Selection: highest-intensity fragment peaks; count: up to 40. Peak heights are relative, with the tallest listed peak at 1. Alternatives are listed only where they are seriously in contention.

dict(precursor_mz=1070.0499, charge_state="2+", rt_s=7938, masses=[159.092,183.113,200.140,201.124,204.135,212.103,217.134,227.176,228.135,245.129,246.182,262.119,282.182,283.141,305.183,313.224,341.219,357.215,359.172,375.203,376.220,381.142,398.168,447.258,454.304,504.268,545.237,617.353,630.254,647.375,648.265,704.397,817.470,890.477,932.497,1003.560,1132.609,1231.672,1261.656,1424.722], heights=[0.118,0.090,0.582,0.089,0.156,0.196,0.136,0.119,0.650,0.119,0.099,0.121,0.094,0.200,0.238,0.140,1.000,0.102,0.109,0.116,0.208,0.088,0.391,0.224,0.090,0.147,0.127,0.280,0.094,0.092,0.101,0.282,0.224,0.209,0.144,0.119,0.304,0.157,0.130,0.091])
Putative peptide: FPNADSYIVELWGSLAATGK, 0.90
Modified residues: none
Elemental formula: C99H147N23O30
Calculated mass: 2138.0684 Da
Precursor error: +7.9 ppm
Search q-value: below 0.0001
From protein: L-serine ammonia-lyase (sdaA, D5RCJ4)
Position in protein: 33-52
Organism: Fusobacterium nucleatum
Precursor neutral mass: 2138.085 Da
Residues the ladder does not order: F1-P2, A4-D5, S6-I8, S14-L15, G19-K20
Labelled peaks: int(PNAD) at 398.17, y11 at 1132.61, y8 at 704.40, y3 at 305.18, y5 at 447.26, y9 at 890.48, y4 at 376.22, int(PNA) at 283.14, y12 at 1231.67, y2 at 204.14, a2 at 217.13, b5 at 545.24, y10 at 1003.56, b2 at 245.13, imm W at 159.09, b3 at 359.17, int(LAAT) at 357.22, int(PNADSY) at 648.27, y7 at 647.38

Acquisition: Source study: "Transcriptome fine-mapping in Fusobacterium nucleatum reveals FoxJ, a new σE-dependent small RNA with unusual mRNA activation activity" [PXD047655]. Species sampled: Fusobacterium nucleatum subsp. nucleatum ATCC 23726. Recorded for this sample: strain: ATCC 23726; material: cells; genome: NZ_CP028109.1. Proteolytic enzyme: trypsin. Instrument: Orbitrap Fusion; fragmentation: HCD.